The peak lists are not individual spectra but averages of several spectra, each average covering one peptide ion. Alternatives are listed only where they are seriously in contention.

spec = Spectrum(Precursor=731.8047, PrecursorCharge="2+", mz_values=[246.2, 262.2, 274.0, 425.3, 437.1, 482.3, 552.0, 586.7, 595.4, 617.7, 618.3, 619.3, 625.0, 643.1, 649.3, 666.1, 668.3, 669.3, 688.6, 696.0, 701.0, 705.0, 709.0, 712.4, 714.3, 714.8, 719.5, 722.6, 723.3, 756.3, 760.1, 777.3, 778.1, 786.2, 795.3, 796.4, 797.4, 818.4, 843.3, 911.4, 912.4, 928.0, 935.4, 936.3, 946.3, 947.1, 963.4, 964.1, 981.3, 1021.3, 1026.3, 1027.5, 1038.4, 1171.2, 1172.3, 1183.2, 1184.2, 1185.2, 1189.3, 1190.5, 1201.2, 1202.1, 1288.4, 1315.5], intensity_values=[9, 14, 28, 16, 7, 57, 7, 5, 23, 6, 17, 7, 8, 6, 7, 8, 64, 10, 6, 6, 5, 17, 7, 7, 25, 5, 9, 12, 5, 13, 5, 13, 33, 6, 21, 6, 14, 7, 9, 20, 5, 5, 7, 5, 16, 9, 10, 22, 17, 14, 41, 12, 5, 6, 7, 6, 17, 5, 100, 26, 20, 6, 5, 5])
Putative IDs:
1) SWYDNEWGYSR [0.99]
Mods: none
Calculated mass: 1461.5949 Da
Share of listed intensity explained: 61%
Bonds covered: 9 of 10
Protein: Glyceraldehyde-3-phosphate dehydrogenase 1 (tdh1, P78958)
Location: 312-322
Taxon: Schizosaccharomyces pombe
Explained peaks: 246.2 [a2]; 262.2 [y2]; 274.0 [b2]; 425.3 [y3]; 437.1 [b3]; 482.3 [y4]; 595.4 [y9++]; 649.3 [b5-NH3]; 666.1 [b5]; 668.3 [y5]; 669.3 [y5 13C]; 722.6 [p-H2O++]; 777.3 [b6-H2O]; 795.3 [b6]; 796.4 [b6 13C]; 797.4 [y6]; 911.4 [y7]; 912.4 [y7 13C]; 963.4 [b7-H2O]; 981.3 [b7]; 1021.3 [b8-NH3]; 1026.3 [y8]; 1027.5 [y8 13C]; 1038.4 [b8]; 1189.3 [y9]; 1190.5 [y9 13C]; 1288.4 [b10]

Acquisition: The sample material stems from Schizosaccharomyces pombe. The method of fragmentation was CID. Fragment tolerance: 0.5 m/z.